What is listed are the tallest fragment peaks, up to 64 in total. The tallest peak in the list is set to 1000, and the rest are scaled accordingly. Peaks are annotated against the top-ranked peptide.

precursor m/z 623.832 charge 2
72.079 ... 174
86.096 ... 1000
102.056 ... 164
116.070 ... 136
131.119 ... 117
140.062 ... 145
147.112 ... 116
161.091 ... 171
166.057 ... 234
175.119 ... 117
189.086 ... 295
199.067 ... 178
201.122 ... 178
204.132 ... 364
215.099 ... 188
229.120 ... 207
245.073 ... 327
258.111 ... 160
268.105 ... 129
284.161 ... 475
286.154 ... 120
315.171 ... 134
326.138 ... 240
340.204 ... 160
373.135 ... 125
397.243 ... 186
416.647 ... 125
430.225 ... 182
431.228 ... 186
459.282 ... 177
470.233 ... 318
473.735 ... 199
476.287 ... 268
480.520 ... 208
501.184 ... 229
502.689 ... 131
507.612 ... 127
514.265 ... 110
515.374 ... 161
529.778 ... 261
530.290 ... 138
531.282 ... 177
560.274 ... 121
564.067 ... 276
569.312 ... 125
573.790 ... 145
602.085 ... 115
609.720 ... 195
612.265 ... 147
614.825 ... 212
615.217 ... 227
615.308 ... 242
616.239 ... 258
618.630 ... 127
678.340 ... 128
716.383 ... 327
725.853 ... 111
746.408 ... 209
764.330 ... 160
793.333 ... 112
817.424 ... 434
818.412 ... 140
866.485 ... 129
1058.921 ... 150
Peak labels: 72.079 [V immonium], 86.096 [L/I immonium], 147.112 [y1], 161.091 [a2], 189.086 [b2], 204.132 [y2], 284.161 [b3-H2O], 315.171 [y3-H2O], 430.225 [b4], 470.233 [y4], 529.778 [y9(2+)], 531.282 [b5], 569.312 [y5], 614.825 [precursor-H2O(2+)], 615.308 [precursor-NH3(2+)], 678.340 [b6], 716.383 [y6], 817.424 [y7]
Possible sequences:
#1 TSLQTFVHEGK (confidence 0.90)
Modifications: none
Elemental formula: C55H87N15O18
Calculated mass: 1245.6354 Da
Intensity explained: 40%
Observed mass: 1245.649 Da

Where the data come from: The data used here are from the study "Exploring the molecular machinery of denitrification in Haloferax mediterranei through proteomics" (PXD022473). Sample origin: Haloferax mediterranei ATCC 33500. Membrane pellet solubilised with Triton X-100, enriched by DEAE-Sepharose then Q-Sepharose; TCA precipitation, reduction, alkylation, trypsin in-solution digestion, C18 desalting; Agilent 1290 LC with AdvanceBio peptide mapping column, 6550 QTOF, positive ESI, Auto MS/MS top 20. Recorded for this sample: strain: R-4 (ATCC 33500); material: membrane fraction (detergent micelles); genotype: wild type; treatment: anaerobic with 50 mM nitrate (denitrifying); time: 6 days anaerobic incubation; medium: 20% salt water with 0.5% yeast extract; extract: Triton X-100 solubilised membrane proteins; method: reversed-phase peptide LC, positive ESI QTOF, Auto MS/MS. The protease used was trypsin. The fragments were produced by CID.